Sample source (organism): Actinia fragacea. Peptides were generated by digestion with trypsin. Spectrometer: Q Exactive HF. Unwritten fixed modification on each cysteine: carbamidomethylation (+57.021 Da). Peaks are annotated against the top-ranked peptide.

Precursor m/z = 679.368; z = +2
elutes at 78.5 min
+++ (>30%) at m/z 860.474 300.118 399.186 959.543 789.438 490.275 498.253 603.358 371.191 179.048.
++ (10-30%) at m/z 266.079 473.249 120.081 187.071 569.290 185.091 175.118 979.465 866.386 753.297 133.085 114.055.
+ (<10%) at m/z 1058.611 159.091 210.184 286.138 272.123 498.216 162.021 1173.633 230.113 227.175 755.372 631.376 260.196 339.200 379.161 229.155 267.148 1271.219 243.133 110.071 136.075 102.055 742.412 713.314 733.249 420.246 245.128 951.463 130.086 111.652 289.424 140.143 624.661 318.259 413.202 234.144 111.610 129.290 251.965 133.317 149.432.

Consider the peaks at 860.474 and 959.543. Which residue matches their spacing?
Taking the difference yields 99.069, in agreement with valine (V), residue mass 99.068.

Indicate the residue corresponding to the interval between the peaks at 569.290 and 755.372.
The residue mass of tryptophan (W) is 186.079, which matches the gap of 186.082.

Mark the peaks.
175.12 y1 +R | 490.28 y4 +PFA | 603.36 y5 +L | 789.44 y6 +W | 860.47 y7 +A | 959.54 y8 +V | 1058.61 y9 +V | 1173.63 y10 +D | 114.06 b1 +(ac)-A | 185.09 b2 +A | 300.12 b3 +D | 399.19 b4 +V | 498.25 b5 +V | 569.29 b6 +A | 755.37 b7 +W | 473.25 y4-NH3 | 272.12 a3 | 371.19 a4 | 187.07 int(AD) | 245.13 int(PF) | 286.14 int(ADV) | 120.08 imm. F | 159.09 imm. W

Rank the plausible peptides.
(ac)-AADVVAWLPFAR 99%

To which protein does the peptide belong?
Potassium voltage-gated channel protein Shal-like (LOC116298824, A0A6P8I3V6, Actinia tenebrosa), residues 2 to 13.

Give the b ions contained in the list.
b1, b2, b3, b4, b5, b6 and b7.